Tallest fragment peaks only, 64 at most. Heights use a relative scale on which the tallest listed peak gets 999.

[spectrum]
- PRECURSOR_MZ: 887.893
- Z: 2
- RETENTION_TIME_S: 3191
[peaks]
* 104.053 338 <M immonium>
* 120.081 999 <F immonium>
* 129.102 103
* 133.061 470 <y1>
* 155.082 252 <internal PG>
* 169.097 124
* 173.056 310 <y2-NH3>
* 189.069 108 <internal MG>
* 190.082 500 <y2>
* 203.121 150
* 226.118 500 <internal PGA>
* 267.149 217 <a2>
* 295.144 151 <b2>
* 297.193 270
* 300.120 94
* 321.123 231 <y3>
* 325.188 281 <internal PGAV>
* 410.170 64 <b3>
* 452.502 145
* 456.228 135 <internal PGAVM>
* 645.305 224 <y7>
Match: FFDSFGDLSNPGAVMGN, fairly high, 90%
Calculated mass: 1773.7668 Da
Explained intensity: 84%
Bond coverage: 6 of 16
From protein: Hemoglobin subunit beta (HBB, P02062)
Position in protein: 41-57
Taxon: Equus caballus
Peptide ends: one end was not made by the enzyme
Stretches of unproven order: S4-N10, P11-V14

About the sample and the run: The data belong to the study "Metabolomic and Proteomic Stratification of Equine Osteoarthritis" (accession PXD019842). Source organism: Equus caballus. Conditions of this sample: material: synovial fluid; extract: native (no depletion). Peptides were produced with trypsin as the protease. Spectra from Q Exactive.